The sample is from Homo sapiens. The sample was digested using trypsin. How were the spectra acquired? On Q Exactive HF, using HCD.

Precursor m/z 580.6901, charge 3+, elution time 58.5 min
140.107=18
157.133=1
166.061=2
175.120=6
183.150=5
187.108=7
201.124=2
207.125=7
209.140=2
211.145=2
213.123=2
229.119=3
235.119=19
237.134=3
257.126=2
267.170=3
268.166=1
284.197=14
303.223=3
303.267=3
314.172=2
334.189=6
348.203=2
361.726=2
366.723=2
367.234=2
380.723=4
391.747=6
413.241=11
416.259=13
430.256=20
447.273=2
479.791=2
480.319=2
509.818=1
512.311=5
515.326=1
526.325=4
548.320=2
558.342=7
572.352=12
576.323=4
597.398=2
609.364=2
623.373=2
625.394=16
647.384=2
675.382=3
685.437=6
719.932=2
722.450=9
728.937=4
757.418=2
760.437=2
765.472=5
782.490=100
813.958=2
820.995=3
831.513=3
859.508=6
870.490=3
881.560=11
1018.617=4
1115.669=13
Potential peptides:
* VK(prop)EVLPHVPLGVIQR, 0.80
Observed mass: 1739.048 Da
Assigned peaks:
- 175.120: y1
- 183.150: internal-LP-CO
- 201.124: internal-EV-CO
- 207.125: b3 2+
- 209.140: internal-HV-CO
- 211.145: internal-LP
- 229.119: internal-EV
- 235.119: internal-PH
- 237.134: internal-HV
- 267.170: b2-NH3
- 268.166: internal-PLG
- 284.197: b2
- 314.172: internal-K(prop)E
- 334.189: internal-PHV
- 348.203: internal-LPH
- 361.726: b6 2+
- 367.234: internal-VPLG
- 391.747: y7 2+
- 413.241: b3
- 416.259: y3
- 430.256: b7 2+
- 447.273: internal-VLPH
- 479.791: b8 2+
- 480.319: internal-PLGVI
- 509.818: y9 2+
- 512.311: b4
- 515.326: y4
- 526.325: internal-K(prop)EVL
- 558.342: y10 2+
- 572.352: y5
- 597.398: a5
- 625.394: b5
- 685.437: y6
- 719.932: y13-H2O 2+
- 722.450: b6
- 728.937: y13 2+
- 765.472: y7-NH3
- 782.490: y7
- 820.995: y14 2+
- 831.513: a7
- 859.508: b7
- 881.560: y8
- 1018.617: y9
- 1115.669: y10